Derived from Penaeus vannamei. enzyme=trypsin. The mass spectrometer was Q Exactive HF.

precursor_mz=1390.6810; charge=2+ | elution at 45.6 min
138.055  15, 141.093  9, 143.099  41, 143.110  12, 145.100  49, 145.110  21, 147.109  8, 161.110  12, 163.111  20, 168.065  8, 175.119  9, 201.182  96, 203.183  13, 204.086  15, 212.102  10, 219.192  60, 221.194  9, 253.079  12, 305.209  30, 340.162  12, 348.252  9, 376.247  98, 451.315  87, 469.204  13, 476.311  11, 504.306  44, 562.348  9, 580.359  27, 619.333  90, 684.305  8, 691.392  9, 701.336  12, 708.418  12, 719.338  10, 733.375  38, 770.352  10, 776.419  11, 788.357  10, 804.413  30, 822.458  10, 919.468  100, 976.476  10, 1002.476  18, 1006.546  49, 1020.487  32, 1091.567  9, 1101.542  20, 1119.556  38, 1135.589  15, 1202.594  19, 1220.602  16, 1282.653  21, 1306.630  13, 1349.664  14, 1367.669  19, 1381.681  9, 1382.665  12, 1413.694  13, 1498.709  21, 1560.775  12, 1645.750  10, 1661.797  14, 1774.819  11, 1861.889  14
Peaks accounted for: 451.315 (y1 +K(+304.21)), 580.359 (y2 +E), 708.418 (y3 +Q), 822.458 (y4 +N), 1006.546 (y6 +SP), 1135.589 (y7 +E), 1282.653 (y8 +F), 1413.694 (y9 +M), 1560.775 (y10 +F), 1661.797 (y11 +T), 376.247 (b1 +(+304.21)-A), 504.306 (b2 +Q), 619.333 (b3 +D), 733.375 (b4 +N), 804.413 (b5 +A), 1020.487 (b7 +DT), 1119.556 (b8 +V), 1220.602 (b9 +T), 1367.669 (b10 +F), 1498.709 (b11 +M), 1774.819 (b13 +FE), 562.348 (y2-H2O), 691.392 (y3-NH3), 1002.476 (b7-H2O), 1101.542 (b8-H2O), 1202.594 (b9-H2O), 1349.664 (b10-H2O), 348.252 (a1), 476.311 (a2), 776.419 (a5), 1381.681 (parent-H2O^2), 212.102 (internal PN), 340.162 (internal PNQ), 469.204 (internal PNQE), 305.209 (tag ion)
Match: (+304.21)-AQDNADTVTFMFESPNQEK(+304.21)
Confidence in the match: 99%
Modifications: an iTRAQ 8-plex tag on the N-terminus and an iTRAQ 8-plex tag on K19 | Elemental formula: C106[13C]14H186N30[15N]2O41S | Matched intensity: 59% | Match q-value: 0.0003 | Order not fixed by the main ion series: D6-T7, S14-P15